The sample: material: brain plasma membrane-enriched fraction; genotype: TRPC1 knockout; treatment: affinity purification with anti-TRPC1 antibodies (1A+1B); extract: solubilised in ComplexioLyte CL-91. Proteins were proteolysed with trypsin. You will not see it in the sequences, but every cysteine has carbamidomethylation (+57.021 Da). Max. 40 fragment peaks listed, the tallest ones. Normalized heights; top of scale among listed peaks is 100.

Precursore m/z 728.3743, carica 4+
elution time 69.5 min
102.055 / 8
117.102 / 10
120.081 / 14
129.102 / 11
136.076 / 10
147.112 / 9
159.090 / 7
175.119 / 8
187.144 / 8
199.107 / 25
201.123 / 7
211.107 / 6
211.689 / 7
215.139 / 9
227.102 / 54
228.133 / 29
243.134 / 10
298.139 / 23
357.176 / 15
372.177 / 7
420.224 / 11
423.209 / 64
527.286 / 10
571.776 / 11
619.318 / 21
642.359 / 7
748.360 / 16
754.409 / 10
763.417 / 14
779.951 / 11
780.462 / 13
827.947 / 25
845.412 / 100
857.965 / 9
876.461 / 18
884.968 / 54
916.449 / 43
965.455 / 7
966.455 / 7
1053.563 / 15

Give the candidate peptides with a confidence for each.
VQELKDKLSELLEENPEAPEAQSWK
ID confidence: 0.99

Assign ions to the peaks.
102.055 -> E immonium; 129.102 -> y1-H2O; 147.112 -> y1; 159.090 -> W immonium; 199.107 -> PE-CO internal; 201.123 -> LS internal; 211.107 -> b2-NH3; 215.139 -> EL-CO internal; 227.102 -> PE internal; 228.133 -> b2; 243.134 -> EL internal; 298.139 -> PEA internal; 357.176 -> b3; 372.177 -> LEE internal; 420.224 -> y3; 423.209 -> y7^2+; 571.776 -> y10^2+; 619.318 -> y5; 642.359 -> b11^2+; 748.360 -> y6; 763.417 -> b13^2+; 827.947 -> b14^2+; 845.412 -> y7; 876.461 -> b15-NH3^2+; 884.968 -> b15^2+; 916.449 -> y8

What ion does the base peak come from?
Ion: y7. m/z: 845.412. Corresponds to the last 7 residues (PEAQSWK), charge 1+.

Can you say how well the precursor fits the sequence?
Since the calculated m/z is 728.3737, the error works out to +0.8 ppm.

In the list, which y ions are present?
y1, y3, y5, y6, y7, y8 and y10.